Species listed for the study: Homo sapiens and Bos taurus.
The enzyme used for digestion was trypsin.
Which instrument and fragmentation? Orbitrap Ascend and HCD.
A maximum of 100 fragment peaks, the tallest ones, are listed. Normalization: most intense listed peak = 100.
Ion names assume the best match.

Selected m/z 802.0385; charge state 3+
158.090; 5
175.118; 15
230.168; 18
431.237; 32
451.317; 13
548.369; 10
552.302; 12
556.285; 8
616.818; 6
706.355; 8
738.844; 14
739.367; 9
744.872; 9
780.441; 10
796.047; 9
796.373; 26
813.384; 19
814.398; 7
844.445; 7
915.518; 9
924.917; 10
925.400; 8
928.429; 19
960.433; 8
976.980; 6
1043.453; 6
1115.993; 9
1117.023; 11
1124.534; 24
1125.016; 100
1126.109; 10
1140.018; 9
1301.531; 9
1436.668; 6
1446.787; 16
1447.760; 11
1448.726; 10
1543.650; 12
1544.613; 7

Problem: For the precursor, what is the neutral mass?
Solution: In daltons, 2403.094, from (m/z − 1.00728) × 3.

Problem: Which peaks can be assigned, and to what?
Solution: 158.090 [y1-NH3], 175.118 [y1], 431.237 [b5++], 552.302 [b7++], 556.285 [y4], 616.818 [b8++], 738.844 [b10++], 796.047 [prec-H2O+++], 796.373 [b11++], 813.384 [y6], 844.445 [b5-NH3], 924.917 [b13++], 928.429 [y7], 960.433 [b14++], 1043.453 [y8], 1301.531 [y10], 1543.650 [y12]

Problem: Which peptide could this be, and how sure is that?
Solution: [+304.2071]-GIRDDIEEEDDQEAYFR [very strong]

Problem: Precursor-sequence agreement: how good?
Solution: Error in ppm: -8.9 (calculated m/z 802.0456).